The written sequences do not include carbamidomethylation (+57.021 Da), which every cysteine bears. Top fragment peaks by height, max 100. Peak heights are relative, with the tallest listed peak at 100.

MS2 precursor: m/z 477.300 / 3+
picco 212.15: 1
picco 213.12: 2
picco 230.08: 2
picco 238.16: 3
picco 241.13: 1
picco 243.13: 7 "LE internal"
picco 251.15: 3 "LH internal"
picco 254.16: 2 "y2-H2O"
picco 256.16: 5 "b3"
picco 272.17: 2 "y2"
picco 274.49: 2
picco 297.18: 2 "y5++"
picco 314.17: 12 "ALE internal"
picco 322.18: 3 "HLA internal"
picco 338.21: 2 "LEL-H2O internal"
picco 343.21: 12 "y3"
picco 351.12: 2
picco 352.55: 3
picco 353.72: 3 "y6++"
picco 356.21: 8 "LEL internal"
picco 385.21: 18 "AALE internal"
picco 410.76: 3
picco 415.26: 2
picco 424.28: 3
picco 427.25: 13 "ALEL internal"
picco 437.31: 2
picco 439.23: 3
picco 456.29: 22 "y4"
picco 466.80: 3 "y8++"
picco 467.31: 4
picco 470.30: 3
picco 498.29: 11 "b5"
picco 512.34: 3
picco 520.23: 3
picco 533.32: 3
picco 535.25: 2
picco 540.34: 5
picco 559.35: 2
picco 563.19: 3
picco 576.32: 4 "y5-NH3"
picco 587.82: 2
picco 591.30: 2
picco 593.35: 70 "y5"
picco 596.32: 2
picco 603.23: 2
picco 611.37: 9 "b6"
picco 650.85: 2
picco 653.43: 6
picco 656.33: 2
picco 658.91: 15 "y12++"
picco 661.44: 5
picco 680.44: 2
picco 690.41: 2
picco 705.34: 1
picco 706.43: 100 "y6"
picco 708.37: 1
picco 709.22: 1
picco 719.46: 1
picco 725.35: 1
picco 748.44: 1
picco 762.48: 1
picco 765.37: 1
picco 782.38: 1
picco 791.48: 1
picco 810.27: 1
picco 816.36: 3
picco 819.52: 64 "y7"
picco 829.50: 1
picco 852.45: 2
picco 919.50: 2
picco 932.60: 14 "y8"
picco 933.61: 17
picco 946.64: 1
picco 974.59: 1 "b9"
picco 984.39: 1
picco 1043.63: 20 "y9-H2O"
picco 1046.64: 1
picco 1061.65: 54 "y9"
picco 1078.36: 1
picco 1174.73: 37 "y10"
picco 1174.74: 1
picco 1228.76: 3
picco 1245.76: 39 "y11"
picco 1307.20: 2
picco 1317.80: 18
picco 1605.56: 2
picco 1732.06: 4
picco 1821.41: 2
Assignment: LAALELILHLAPR
Estimated confidence: very strong, 99%
Could also be: nothing close
Molecular formula: C67H116N18O16
Bond coverage: 11 of 12
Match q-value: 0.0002
Protein: Phosphoinositide 3-kinase regulatory subunit 4 (Pik3r4, Q8VD65)
Protein positions: 396-408
Protein's organism: Mus musculus
Precursor neutral mass: 1428.878 Da
Residues whose order the peaks leave open: P12-R13

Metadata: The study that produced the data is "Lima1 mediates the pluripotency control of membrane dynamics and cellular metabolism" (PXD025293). Derived from Mus musculus. Recorded for this sample: treatment: proximity-dependent biotinylation of Lima1 interactors; extract: anti-biotin antibody enrichment of biotinylated peptides. Protein cleavage by trypsin. MS instrument: timsTOF Pro. Fragments with a clear isotope pattern were recalculated as singly charged ions.